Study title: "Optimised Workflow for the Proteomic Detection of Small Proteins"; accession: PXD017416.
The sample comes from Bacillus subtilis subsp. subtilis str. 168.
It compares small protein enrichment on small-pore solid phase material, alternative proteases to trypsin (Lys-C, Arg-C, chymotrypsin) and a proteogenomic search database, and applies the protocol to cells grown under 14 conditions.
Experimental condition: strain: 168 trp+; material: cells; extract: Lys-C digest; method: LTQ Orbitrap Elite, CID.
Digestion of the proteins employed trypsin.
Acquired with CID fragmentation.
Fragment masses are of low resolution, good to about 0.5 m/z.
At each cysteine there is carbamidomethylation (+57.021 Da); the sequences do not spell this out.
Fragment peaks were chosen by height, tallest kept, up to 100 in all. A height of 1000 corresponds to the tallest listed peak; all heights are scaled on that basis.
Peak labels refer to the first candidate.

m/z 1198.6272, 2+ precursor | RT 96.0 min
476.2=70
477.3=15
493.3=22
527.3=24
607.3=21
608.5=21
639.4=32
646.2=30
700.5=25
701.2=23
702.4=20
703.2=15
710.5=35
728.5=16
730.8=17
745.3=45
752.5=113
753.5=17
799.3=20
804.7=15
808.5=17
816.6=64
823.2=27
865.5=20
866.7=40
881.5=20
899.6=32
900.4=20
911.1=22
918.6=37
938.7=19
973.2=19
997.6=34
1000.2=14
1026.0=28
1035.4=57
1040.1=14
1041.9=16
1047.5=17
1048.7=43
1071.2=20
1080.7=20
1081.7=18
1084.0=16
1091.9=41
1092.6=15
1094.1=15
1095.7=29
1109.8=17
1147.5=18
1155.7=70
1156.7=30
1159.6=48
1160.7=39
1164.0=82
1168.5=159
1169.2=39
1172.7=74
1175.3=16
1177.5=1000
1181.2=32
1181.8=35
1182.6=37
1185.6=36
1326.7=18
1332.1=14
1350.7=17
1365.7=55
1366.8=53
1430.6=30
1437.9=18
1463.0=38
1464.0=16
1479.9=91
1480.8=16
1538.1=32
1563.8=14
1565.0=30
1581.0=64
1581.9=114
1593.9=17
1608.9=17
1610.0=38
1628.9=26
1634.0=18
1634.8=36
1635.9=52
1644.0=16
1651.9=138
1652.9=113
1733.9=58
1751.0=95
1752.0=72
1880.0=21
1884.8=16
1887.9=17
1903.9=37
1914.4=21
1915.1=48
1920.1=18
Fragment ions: y4+ at 476.2, y5+ +Y at 639.4, y6+ +L at 752.5, y7+ +I at 865.5, y9+ +NT at 1080.7, y11+ +K(carb)N at 1365.7, y12+ +N at 1479.9, y13+ +T at 1581.0, y14+ +A at 1651.9, y15+ +V at 1751.0, b8+ at 816.6, y14-NH3+ at 1634.8, y15-NH3+ at 1733.9, b9-H2O+ at 899.6, y4+ isotope at 477.3, y6+ isotope at 753.5, y11+ isotope at 1366.8, y12+ isotope at 1480.8, y14+ isotope at 1652.9, y15+ isotope at 1752.0
Candidate: LGNPTYVATNK(carb)NNTILYSIEK
Probability: 85%
Elemental formula: C106H170N28O35
Calculated monoisotopic mass: 2395.2383 Da
Intensity explained: 26%
Protein: 6-phosphogluconolactonase (pgl, O34499)
Residues: 40-60
Observed mass: 2395.240 Da